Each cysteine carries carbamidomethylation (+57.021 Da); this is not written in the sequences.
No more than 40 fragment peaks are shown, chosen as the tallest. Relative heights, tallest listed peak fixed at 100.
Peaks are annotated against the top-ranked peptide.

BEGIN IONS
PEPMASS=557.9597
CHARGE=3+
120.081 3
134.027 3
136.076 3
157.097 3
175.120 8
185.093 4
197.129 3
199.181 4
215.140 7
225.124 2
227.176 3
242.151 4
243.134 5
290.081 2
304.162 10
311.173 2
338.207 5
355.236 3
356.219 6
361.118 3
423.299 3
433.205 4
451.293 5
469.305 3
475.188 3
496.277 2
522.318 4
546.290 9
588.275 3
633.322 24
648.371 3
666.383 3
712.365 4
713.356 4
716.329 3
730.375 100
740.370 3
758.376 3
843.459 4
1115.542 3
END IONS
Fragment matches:
157.097: int PS-CO
175.120: y1
185.093: int PS
199.181: int IL-CO
215.140: a2
225.124: b2-H2O
227.176: int IL
243.134: b2
290.081: int Q[Deamidated]C
304.162: y2
338.207: b3-H2O
356.219: b3
361.118: int Q[Deamidated]CA
433.205: y3
451.293: b4-H2O
469.305: b4
546.290: y4
633.322: y5
712.365: y6-H2O
730.375: y6
740.370: b6-H2O
758.376: b6
843.459: y7
Best match: EILIQ[Deamidated]CALPSLEER, fairly high
Modified residues: deamidation on Q5
Error: +1.4 ppm
Matched intensity: 81%
Protein: Biotin carboxylase (SMACR_09567, A0A8S8ZG96)
Residues: 1021-1034
Measured neutral mass: 1670.857 Da
Residues the ladder does not order: E1-I2, Q5-C6

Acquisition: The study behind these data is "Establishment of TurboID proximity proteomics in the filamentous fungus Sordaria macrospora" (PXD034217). This one is from Sordaria macrospora. Sample conditions: material: mycelium; medium: Sordaria Westergaard's medium with 50 nM biotin and 40 mg/L arginine; time: 4 days growth; treatment: biotin boost 10 µM, 30 min; extract: biotin affinity purification (Strep-Tactin). Digest: trypsin. Instrument of acquisition: Q Exactive HF. Peaks come from MaxQuant's processed lists, in which most multiply charged fragments are given as 1+.